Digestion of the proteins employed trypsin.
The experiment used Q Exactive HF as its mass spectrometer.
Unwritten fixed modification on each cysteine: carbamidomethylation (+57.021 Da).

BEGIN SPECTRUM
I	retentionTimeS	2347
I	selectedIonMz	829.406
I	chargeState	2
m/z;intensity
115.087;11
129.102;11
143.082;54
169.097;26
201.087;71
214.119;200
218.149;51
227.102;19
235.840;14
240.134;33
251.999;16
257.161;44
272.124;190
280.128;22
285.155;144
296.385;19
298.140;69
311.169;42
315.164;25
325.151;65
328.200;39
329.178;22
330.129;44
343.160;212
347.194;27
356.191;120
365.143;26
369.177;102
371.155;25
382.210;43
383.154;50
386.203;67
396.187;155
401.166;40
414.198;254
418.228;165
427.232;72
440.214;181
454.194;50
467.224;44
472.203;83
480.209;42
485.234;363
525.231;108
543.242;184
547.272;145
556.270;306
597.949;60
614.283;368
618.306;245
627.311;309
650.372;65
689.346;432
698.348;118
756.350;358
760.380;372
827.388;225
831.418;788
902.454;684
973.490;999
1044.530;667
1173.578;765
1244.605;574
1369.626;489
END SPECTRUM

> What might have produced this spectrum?
AAAAEAEAAAAAAAEAEAK
Certainty: 0.99

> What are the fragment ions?
ion	m/z
y11	973.490
y9	831.418
y13	1173.578
y10	902.454
y12	1044.530
y14	1244.605
y7	689.346
y8	760.380
b7	614.283
b6	485.234
b9	756.350
b5	414.198
y6	618.306
b10	827.388
int AAAE	343.160
b3	214.119
int AAE	272.124
y4	418.228
b5-18	396.187
y5	547.272
b4	285.155
int AE	201.087
a5	386.203
b2	143.082
y2	218.149
int EAE	330.129
a4	257.161
b6-18	467.224
int AEAE	401.166
y3	347.194
y3-18	329.178
y1-18	129.102
a2	115.087

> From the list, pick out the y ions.
y2, y3, y4, y5, y6, y7, y8, y9, y10, y11, y12, y13 and y14.